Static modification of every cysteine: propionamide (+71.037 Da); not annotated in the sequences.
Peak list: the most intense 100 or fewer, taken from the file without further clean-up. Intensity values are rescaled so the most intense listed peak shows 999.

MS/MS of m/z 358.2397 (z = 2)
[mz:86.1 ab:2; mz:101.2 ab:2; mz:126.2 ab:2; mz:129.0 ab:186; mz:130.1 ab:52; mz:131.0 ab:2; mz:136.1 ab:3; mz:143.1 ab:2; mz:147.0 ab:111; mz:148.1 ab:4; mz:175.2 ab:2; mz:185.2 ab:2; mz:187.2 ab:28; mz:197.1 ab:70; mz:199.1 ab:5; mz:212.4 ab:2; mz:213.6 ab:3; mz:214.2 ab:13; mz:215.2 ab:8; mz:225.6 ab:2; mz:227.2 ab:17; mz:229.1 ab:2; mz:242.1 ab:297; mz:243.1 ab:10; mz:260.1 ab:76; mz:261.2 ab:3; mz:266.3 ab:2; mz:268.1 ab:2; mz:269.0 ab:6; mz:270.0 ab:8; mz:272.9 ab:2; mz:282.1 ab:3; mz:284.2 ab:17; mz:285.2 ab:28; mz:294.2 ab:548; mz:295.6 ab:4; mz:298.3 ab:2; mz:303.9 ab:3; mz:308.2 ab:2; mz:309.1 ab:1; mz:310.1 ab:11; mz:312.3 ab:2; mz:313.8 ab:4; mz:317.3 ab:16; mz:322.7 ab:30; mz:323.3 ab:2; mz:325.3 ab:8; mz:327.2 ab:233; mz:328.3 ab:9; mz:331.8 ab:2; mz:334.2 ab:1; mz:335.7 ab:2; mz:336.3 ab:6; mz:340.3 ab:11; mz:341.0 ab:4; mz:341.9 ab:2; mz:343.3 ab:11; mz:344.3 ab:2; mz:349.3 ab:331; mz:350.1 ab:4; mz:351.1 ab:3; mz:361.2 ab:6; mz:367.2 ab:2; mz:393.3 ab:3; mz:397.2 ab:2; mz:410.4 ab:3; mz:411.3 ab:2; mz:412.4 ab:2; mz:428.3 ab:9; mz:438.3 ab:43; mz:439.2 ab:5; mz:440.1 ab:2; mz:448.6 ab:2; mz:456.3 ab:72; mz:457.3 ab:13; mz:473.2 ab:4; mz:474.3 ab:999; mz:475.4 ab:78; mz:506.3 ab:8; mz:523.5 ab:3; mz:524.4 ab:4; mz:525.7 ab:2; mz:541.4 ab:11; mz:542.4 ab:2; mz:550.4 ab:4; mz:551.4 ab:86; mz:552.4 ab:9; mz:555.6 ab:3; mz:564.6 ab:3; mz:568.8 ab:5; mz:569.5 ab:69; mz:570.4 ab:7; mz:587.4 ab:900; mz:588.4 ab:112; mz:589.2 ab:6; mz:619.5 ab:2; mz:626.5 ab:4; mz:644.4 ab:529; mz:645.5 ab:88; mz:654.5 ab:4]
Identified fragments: 129.0 -> b2; 147.0 -> y1; 242.1 -> b3; 260.1 -> y2; 294.2 -> y5 2+; 322.7 -> y6 2+; 327.2 -> a4; 349.3 -> precursor-H2O 2+; 438.3 -> b5-H2O; 439.2 -> b5-H2O isotope; 474.3 -> y4; 475.4 -> y4 isotope; 551.4 -> b6-H2O; 552.4 -> b6-H2O isotope; 587.4 -> y5; 588.4 -> y5 isotope; 644.4 -> y6; 645.5 -> y6 isotope
Leading candidate: AGLITLK
Estimated confidence: 98%
Formula: C33H62N8O9; Theoretical neutral mass: 714.4640 Da; Precursor error: +1.2 ppm; Intensity explained: 87%; Backbone bonds with an ion: 5 of 6; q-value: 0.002

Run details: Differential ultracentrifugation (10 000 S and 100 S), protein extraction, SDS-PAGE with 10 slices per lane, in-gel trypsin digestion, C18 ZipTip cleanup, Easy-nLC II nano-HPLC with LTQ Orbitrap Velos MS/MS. The protease here was trypsin. The measurements used LTQ Orbitrap Velos as the mass spectrometer and CID for fragmentation. Fragments were measured at unit resolution, so match them within 0.5 m/z.